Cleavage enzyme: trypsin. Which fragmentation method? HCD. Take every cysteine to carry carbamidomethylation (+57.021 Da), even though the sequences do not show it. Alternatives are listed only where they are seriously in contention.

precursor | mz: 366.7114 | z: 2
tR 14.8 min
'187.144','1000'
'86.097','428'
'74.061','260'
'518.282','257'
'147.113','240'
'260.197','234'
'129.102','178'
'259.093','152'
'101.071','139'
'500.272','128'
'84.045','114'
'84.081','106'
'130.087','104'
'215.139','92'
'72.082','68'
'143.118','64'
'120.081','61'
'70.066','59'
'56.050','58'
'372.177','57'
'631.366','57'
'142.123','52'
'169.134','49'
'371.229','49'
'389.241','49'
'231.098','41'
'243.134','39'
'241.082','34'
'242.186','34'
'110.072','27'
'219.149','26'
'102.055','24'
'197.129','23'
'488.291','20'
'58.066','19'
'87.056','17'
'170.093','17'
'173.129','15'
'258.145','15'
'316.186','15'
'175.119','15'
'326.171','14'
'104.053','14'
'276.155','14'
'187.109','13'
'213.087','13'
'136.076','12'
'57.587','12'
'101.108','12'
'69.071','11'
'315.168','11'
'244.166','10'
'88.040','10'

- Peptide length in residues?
  7 residues.

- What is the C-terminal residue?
  Residue: threonine (T).

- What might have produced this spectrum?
  1) TLEGVIT	90%

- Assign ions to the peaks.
  y4: 389.241
y5: 518.282
y6: 631.366
b2: 215.139
b5: 500.272
y1-H2O: 102.055
y4-H2O: 371.229
b2-H2O: 197.129
b3-H2O: 326.171
a1: 74.061
a2: 187.144
a3: 316.186
internal LE: 243.134
Imm-V: 72.082
Imm-E-H2O: 84.045
Imm-L/I: 86.097

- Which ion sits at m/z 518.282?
  You are looking at y5 at m/z 518.282, which corresponds to the last 5 residues (EGVIT), charge 1+.